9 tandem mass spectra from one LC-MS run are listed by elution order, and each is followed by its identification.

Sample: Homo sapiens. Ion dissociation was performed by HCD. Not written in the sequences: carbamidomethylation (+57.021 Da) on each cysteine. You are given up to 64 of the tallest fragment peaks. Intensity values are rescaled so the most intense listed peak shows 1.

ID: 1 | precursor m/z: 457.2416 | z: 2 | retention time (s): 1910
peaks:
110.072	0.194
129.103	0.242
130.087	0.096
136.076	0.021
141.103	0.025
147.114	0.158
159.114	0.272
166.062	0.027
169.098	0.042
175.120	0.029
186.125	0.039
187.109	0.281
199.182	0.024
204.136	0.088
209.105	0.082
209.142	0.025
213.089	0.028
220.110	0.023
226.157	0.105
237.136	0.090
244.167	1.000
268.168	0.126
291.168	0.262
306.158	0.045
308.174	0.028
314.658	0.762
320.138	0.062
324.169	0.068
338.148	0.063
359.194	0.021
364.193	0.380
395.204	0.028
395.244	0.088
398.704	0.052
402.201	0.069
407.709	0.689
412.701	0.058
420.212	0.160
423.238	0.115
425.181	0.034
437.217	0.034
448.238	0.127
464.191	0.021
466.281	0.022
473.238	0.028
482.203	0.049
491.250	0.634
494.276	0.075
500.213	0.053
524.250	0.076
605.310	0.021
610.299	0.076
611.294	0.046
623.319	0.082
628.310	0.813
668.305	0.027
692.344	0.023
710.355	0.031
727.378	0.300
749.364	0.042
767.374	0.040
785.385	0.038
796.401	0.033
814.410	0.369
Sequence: VSVHAESGK, probability 99%
Modified residues: none | Observed mass: 912.469 Da
Peak identities:
ion	m/z
imm H	110.072
y1-H2O	129.103
y1-NH3	130.087
y1	147.114
a2	159.114
b2-H2O	169.098
y2-H2O	186.125
b2	187.109
y2	204.136
internal HA	209.105
internal VH-CO	209.142
internal VH	237.136
b3-H2O	268.168
y3	291.168
internal SVH-H2O	306.158
internal VHA	308.174
y6++	314.658
internal HAE-H2O	320.138
internal SVH	324.169
internal HAE	338.148
y7++	364.193
internal SVHA	395.204
a4	395.244
y8-H2O++	398.704
y4-H2O	402.201
y8++	407.709
y4	420.212
b4	423.238
internal HAES	425.181
internal VHAE	437.217
p-H2O++	448.238
a5	466.281
y5-H2O	473.238
y5	491.250
b5	494.276
b6-H2O	605.310
y6-H2O	610.299
b6	623.319
y6	628.310
b7-H2O	692.344
b7	710.355
y7	727.378
b8-H2O	749.364
b8	767.374
y8-H2O	796.401
y8	814.410

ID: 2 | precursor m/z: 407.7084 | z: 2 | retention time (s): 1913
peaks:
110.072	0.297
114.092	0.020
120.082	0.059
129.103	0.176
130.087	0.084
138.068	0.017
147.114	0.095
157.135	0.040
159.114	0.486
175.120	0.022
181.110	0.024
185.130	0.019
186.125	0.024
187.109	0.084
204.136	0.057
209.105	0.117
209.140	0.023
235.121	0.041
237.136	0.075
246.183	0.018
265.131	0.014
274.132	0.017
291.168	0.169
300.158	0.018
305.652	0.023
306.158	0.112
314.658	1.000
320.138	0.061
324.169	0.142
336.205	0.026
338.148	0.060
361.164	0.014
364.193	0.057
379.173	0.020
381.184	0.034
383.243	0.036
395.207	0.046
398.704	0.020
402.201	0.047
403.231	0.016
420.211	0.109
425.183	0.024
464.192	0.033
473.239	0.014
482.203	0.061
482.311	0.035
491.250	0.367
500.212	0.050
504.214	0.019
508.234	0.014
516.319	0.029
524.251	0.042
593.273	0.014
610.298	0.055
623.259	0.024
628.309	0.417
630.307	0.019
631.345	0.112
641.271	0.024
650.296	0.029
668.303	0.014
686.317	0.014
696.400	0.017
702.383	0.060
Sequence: SVHAESGK, probability 99%
Modified residues: none | Observed mass: 813.402 Da
Peak identities:
ion	m/z
imm H	110.072
y1-H2O	129.103
y1-NH3	130.087
y1	147.114
a2	159.114
internal HA-CO	181.110
y2-H2O	186.125
b2	187.109
y2	204.136
internal HA	209.105
internal VH-CO	209.140
internal VH	237.136
y3	291.168
y6-H2O++	305.652
b3-H2O	306.158
y6++	314.658
internal HAE-H2O	320.138
b3	324.169
internal HAE	338.148
y7++	364.193
b4	395.207
p-H2O++	398.704
y4-H2O	402.201
y4	420.211
internal HAES	425.183
y5-H2O	473.239
y5	491.250
b5	524.251
b6-H2O	593.273
y6-H2O	610.298
y6	628.309
b7-H2O	650.296
b7	668.303

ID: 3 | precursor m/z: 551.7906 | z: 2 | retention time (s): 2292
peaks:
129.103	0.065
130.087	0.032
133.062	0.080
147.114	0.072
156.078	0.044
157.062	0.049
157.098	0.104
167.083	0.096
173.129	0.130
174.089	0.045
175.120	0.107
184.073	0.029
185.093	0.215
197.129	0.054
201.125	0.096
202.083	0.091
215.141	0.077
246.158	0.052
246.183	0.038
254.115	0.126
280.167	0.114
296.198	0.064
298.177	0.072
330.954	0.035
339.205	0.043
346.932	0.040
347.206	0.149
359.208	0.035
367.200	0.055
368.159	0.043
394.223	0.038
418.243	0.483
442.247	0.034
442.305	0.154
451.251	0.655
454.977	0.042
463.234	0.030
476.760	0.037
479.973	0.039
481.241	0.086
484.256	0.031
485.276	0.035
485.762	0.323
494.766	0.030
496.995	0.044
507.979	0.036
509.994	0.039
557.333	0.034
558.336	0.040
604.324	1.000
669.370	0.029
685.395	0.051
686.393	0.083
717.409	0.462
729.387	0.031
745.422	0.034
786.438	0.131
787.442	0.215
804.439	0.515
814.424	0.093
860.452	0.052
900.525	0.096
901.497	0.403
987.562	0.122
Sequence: GGSPSLWATAR, probability 99%
Modified residues: none | Observed mass: 1101.567 Da
Peak identities:
ion	m/z
internal SP-CO	157.098
internal SP-H2O	167.083
internal SL-CO	173.129
a3	174.089
y1	175.120
b3-H2O	184.073
internal SP	185.093
internal SL	201.125
b3	202.083
y2	246.158
internal PSL-H2O	280.167
internal PSL	298.177
y3	347.206
y6++	359.208
b5-H2O	368.159
y4	418.243
y8-H2O++	442.247
y8++	451.251
b6-H2O	481.241
internal PSLW	484.256
y9-H2O++	485.762
y9++	494.766
y5	604.324
y6	717.409
y7-H2O	786.438
y7	804.439
y8	901.497

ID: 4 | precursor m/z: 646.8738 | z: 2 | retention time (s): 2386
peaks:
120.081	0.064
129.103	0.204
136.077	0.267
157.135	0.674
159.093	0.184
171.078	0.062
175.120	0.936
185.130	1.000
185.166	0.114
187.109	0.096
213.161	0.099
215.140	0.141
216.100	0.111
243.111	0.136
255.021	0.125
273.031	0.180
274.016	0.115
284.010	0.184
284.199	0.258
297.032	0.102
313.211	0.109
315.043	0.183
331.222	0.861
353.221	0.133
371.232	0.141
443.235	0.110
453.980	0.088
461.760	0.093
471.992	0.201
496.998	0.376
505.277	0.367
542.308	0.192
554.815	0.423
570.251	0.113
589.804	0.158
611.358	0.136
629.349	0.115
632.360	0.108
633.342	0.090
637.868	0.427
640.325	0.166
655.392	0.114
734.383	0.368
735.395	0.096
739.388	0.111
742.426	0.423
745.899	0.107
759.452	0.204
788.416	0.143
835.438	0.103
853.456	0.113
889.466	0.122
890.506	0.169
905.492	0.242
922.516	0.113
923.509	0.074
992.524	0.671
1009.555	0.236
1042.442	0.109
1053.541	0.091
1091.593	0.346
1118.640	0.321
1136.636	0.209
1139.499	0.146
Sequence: ALVSYSLVERR, probability 99%
Modified residues: none | Observed mass: 1291.733 Da
Peak identities:
ion	m/z
imm Y	136.077
a2	157.135
y1	175.120
b2	185.130
internal LV-CO	185.166
internal VS	187.109
internal LV	213.161
b3	284.199
y2-H2O	313.211
y2	331.222
b4-H2O	353.221
b4	371.232
y3-NH3	443.235
y7++	461.760
y8++	505.277
y4-NH3	542.308
y9++	554.815
y10++	611.358
p-H2O++	637.868
y5-NH3	655.392
y6-NH3	742.426
y6	759.452
y7-NH3	905.492
y7	922.516
y8-NH3	992.524
y8	1009.555
y9-NH3	1091.593
b10	1118.640

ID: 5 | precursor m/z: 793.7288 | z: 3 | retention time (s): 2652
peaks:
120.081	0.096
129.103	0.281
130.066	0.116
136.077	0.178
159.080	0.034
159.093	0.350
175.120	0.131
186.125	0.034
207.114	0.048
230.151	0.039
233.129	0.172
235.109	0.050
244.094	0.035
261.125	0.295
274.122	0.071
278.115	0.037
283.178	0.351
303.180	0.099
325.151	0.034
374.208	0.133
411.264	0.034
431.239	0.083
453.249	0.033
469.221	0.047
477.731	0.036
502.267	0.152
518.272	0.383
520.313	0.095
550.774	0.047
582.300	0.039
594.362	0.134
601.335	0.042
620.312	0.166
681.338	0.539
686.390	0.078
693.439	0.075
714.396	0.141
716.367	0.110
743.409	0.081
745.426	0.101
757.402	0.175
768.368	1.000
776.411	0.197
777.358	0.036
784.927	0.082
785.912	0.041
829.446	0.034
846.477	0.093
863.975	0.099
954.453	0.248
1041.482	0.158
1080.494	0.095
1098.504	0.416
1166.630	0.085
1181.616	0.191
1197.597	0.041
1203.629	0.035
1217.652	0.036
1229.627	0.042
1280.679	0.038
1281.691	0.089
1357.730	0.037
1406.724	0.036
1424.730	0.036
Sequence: [Acetyl]-PVKPTLVCSSAVGSWSYSQQR, probability 90%
Modified residues: acetylation on the N-terminus | Protein's organism: Homo sapiens | Observed mass: 2378.165 Da
Peak identities:
ion	m/z
imm Y	136.077
imm W	159.093
y1	175.120
internal SW	274.122
y2	303.180
internal PTLV	411.264
y3	431.239
y7++	477.731
y4	518.272
y5	681.338
y6	768.368
y7	954.453
y8	1041.482
y9-H2O	1080.494
y9	1098.504
b12	1281.691

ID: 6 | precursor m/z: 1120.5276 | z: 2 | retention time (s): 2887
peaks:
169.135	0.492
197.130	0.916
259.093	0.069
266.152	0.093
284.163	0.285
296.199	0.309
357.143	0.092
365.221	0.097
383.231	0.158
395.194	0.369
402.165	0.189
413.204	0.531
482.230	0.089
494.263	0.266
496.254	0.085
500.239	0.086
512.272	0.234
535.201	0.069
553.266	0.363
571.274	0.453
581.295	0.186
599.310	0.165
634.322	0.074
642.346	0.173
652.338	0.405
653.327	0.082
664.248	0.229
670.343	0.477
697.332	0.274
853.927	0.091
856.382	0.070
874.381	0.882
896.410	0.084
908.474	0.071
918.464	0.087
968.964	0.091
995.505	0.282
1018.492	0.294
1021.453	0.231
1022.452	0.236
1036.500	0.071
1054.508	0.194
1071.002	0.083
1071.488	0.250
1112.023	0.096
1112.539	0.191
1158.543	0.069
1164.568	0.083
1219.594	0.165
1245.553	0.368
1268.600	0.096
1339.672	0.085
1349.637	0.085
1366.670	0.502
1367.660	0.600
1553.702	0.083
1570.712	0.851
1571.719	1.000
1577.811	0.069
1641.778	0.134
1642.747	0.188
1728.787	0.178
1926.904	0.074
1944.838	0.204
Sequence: VPVSESAPLDSHFPLEGASDAD, probability 99%
Modified residues: none | Protein's organism: Homo sapiens | Observed mass: 2239.041 Da
Peak identities:
ion	m/z
a2	169.135
b2	197.130
internal PVS-H2O	266.152
internal PVS	284.163
b3	296.199
b4-H2O	365.221
b4	383.231
internal PVSE	413.204
b5-H2O	494.263
internal PVSES	500.239
b5	512.272
y6	535.201
internal PVSESA	571.274
b6-H2O	581.295
b6	599.310
a7	642.346
b7-H2O	652.338
y7	664.248
b7	670.343
internal PLDSHF	697.332
y9-H2O	856.382
y9	874.381
b10	995.505
b20++	1018.492
y10	1021.453
y20++	1022.452
y21++	1071.002
p-NH3++	1112.023
b12	1219.594
y12	1245.553
b13	1366.670
y15	1570.712
y15 isotope	1571.719
y16	1641.778
y17	1728.787
y19	1944.838

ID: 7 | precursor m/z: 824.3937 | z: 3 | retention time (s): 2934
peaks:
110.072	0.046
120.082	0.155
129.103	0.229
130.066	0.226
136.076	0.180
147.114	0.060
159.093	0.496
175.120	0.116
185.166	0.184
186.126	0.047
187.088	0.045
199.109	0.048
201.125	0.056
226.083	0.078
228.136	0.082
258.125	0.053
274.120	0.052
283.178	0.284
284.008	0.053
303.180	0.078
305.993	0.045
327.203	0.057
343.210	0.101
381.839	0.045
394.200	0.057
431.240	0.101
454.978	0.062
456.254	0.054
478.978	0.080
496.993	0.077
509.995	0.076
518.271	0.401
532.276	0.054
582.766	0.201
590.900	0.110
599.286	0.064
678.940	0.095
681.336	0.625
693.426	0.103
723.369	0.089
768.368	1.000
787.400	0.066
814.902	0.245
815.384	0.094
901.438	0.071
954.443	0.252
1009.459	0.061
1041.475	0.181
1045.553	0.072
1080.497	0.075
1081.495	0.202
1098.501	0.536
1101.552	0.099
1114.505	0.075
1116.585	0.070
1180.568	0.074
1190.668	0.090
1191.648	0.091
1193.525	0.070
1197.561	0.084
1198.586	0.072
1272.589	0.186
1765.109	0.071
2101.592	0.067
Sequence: [Carbamyl]-TADKPTLVCSSAVGSWSYSQQR, probability 90%
Modified residues: carbamylation on the N-terminus | Protein's organism: Homo sapiens | Observed mass: 2470.159 Da
Peak identities:
ion	m/z
imm Y	136.076
imm W	159.093
y1	175.120
internal PT	199.109
internal AVG	228.136
internal SW	274.120
y2	303.180
internal KPT	327.203
y3	431.240
y4	518.271
y10++	599.286
y5	681.336
y6	768.368
y7	954.443
y8	1041.475
y9-H2O	1080.497
y9	1098.501
y10	1197.561

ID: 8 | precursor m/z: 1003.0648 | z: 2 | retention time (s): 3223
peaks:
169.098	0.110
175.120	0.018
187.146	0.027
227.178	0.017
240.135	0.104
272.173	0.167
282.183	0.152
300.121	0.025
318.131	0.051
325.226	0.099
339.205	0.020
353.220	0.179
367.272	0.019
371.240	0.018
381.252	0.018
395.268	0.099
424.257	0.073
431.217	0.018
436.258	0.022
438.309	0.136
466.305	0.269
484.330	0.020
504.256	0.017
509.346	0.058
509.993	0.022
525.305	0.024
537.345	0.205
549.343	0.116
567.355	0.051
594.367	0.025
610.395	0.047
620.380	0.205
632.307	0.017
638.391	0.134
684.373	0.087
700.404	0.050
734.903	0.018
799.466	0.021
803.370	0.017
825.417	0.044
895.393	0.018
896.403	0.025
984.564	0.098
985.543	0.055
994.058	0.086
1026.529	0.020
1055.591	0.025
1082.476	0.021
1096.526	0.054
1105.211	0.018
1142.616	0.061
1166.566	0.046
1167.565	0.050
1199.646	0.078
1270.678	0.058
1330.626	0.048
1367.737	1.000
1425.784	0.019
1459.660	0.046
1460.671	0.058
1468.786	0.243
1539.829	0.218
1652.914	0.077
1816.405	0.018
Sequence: APALLATPAGSAGGAVSELVPR, probability 99%
Modified residues: none | Protein's organism: Homo sapiens | Observed mass: 2004.115 Da
Peak identities:
ion	m/z
b2	169.098
y1	175.120
internal LL	227.178
b3	240.135
y2	272.173
internal PAL	282.183
a4	325.226
b4	353.220
y3	371.240
internal PALL	395.268
a5	438.309
b5	466.305
y4	484.330
a6	509.346
b6	537.345
internal PALLAT	567.355
a7	610.395
b7-H2O	620.380
b7	638.391
y15++	684.373
y6	700.404
y16++	734.903
y7	799.466
y10	984.564
p-H2O++	994.058
y11	1055.591
y12	1142.616
y13	1199.646
y14	1270.678
y15	1367.737
y16	1468.786
y17	1539.829
y18	1652.914

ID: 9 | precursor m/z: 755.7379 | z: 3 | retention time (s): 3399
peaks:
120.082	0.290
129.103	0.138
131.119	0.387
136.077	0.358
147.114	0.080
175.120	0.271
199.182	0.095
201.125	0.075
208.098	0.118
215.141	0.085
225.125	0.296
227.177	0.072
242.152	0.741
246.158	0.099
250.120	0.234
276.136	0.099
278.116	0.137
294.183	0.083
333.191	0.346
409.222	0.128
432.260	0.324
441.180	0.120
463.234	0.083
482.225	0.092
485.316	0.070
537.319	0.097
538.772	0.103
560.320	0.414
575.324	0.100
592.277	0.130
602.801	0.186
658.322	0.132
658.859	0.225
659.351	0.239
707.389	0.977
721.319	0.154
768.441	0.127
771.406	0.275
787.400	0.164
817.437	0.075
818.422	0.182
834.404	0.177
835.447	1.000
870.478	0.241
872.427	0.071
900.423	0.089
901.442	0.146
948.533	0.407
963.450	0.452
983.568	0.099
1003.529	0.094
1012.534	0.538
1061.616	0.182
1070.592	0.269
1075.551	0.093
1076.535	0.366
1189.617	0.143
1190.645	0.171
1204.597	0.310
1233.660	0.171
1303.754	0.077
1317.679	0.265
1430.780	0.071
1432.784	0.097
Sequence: LQPLDHEELELLQFQVSAR, probability 99%
Modified residues: none | Observed mass: 2264.192 Da
Peak identities:
ion	m/z
imm F	120.082
y1	175.120
internal LL-CO	199.182
b2-NH3	225.125
internal LL	227.177
b2	242.152
y2	246.158
internal QF	276.136
y3	333.191
y7-H2O++	409.222
y4	432.260
internal PLDH	463.234
y5	560.320
internal PLDHE	592.277
b10++	602.801
y6	707.389
internal PLDHEE	721.319
b13-NH3++	771.406
y7-H2O	817.437
y7-NH3	818.422
y7	835.447
y8	948.533
y17-H2O++	1003.529
y17++	1012.534
y9	1061.616
b9	1075.551
b10	1204.597
y11	1303.754
b11	1317.679
y12	1432.784